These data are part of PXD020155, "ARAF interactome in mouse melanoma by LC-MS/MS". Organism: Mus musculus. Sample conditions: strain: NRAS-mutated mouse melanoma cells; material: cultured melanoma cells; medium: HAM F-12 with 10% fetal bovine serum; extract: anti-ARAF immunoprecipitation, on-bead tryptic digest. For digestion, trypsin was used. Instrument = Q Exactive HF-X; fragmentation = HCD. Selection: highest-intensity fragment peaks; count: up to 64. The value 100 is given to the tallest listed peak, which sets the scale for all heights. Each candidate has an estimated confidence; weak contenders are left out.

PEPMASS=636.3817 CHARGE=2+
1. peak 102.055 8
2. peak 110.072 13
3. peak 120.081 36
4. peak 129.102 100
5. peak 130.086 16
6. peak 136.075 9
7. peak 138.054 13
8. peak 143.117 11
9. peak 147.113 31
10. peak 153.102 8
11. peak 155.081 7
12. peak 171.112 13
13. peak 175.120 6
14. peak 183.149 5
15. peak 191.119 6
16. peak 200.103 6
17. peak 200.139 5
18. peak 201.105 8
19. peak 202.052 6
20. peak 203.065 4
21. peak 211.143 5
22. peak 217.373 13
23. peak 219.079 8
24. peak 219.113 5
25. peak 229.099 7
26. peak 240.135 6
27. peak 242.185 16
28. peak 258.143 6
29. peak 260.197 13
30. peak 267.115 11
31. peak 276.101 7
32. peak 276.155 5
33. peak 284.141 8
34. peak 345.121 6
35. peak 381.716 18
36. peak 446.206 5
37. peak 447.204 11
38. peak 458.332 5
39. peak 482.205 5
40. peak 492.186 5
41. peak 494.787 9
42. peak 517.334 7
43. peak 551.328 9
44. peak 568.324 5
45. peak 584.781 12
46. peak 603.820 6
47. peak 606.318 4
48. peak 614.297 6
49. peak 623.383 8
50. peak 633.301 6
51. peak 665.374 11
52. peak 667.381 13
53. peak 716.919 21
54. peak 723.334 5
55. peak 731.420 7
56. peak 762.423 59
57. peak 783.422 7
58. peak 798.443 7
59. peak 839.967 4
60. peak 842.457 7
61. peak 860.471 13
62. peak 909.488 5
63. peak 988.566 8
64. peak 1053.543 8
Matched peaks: 147.11 y1, 260.20 y2, 458.33 y4, 731.42 y7, 860.47 y8, 988.57 y9, 494.79 y9(2+), 551.33 y10(2+), 171.11 b2, 129.10 y1-H2O, 130.09 y1-NH3, 242.19 y2-H2O, 842.46 y8-H2O, 153.10 b2-H2O, 143.12 a2, 102.06 imm(E)
Best candidate: AVLKEGTDVVIK
How sure: 99%
Error: -0.6 ppm
Explained intensity: 38%
Cleavages seen: 7 of 11
Neutral mass: 1270.749 Da
Order taken from the database: A1-V2, G6-D8
Likely co-fragmented peptide: AM[Oxidation]GSFPPPPQAR (2+), giving 175.12 y1, 219.08 b2, 276.10 b3, 568.32 y5, 665.37 y6, 762.42 y7, 909.49 y8, 1053.54 y10